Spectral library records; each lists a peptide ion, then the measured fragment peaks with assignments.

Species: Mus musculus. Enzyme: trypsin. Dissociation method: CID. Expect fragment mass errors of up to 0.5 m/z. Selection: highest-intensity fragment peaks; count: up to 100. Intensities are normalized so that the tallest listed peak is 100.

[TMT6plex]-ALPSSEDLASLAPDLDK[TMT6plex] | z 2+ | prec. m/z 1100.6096
	359.4,2%
	376.3,32% (y1+)
	377.2,2% (y1+ iso1)
	386.3,4% (a2+)
	414.3,26% (b2+)
	491.2,5% (y2+)
	516.3,2%
	598.3,3% (b4+)
	604.3,47% (y3+)
	605.3,5% (y3+ iso1)
	685.3,3% (b5+)
	700.1,2%
	702.2,2%
	719.2,4% (y4+)
	798.4,2%
	814.3,11% (b6+)
	815.7,8%
	816.4,100% (y5+)
	817.5,9% (y5+ iso1)
	832.4,2%
	869.2,2% (y6-H2O+)
	882.3,2%
	887.4,63% (y6+)
	894.0,7% (y15++)
	928.7,1%
	929.4,62% (b7+)
	930.4,5% (b7+ iso1)
	950.5,4% (y16++)
	953.2,3%
	971.3,2%
	985.7,2%
	1000.5,17% (y7+)
	1001.6,3% (y7+ iso1)
	1014.2,2%
	1015.3,1%
	1021.6,4%
	1022.7,2%
	1023.3,3%
	1034.0,3%
	1042.6,27% (b8+)
	1047.7,3%
	1048.3,2%
	1050.3,2%
	1065.4,3%
	1067.5,2%
	1069.5,5% (y8-H2O+)
	1074.2,19%
	1075.4,2%
	1077.5,3%
	1079.0,3%
	1082.6,7%
	1083.7,2%
	1084.3,2%
	1085.7,3%
	1087.5,29% (y8+)
	1088.5,5% (y8+ iso1)
	1089.1,2%
	1090.0,2%
	1091.4,20% (prec-H2O++)
	1092.2,6%
	1112.6,2%
	1113.6,31% (b9+)
	1158.6,19% (y9+)
	1159.5,3% (y9+ iso1)
	1182.5,8% (b10-H2O+)
	1183.4,1% (b10-H2O+ iso1)
	1200.7,20% (b10+)
	1271.7,52% (y10+)
	1285.5,3%
	1295.5,22% (b11-H2O+)
	1296.3,8% (b11-H2O+ iso1)
	1312.9,2%
	1313.6,27% (b11+)
	1314.5,8% (b11+ iso1)
	1356.6,1%
	1366.5,3% (b12-H2O+)
	1368.7,2%
	1383.6,1%
	1384.6,77% (b12+)
	1385.6,20% (b12+ iso1)
	1386.5,12%
	1387.3,4%
	1411.5,2%
	1515.6,4% (y12+)
	1516.6,2% (y12+ iso1)
	1596.6,39% (b14+)
	1597.8,12% (b14+ iso1)
	1602.7,4% (y13+)
	1689.7,2%
	1709.7,5% (b15+)
	1768.7,4% (y15-H2O+)
	1786.7,69% (y15+)
	1788.0,16%
	1806.6,2%
	1824.7,43% (b16+)
	1825.6,10% (b16+ iso1)
	1826.6,3%
	1842.7,2%
	1899.9,7% (y16+)
	1970.7,4%
Confidence: very high

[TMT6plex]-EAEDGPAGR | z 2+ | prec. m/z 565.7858
	175.2,1%
	230.2,1%
	263.5,9%
	272.3,2%
	359.2,4% (b1+)
	405.9,1%
	414.7,1%
	420.1,1%
	430.2,2%
	439.3,2%
	440.2,2%
	457.2,100% (y5+)
	458.3,9% (y5+ iso1)
	477.1,1%
	508.2,3%
	509.3,2%
	513.3,2%
	523.2,1%
	525.3,3%
	526.4,2%
	530.5,1%
	533.4,1%
	544.7,2%
	548.0,2%
	555.5,1%
	556.9,15% (prec-H2O++)
	559.3,7% (b3+)
	572.3,4% (y6+)
	674.2,95% (b4+)
	675.1,11% (b4+ iso1)
	701.2,1%
	731.3,3% (b5+)
	772.1,4%
	859.1,2%
	899.3,4% (b7+)
	901.2,1%
	956.3,2%
	972.3,2%
	973.2,2%
	974.2,3%
	975.3,3%
	976.5,2%
Confidence: very high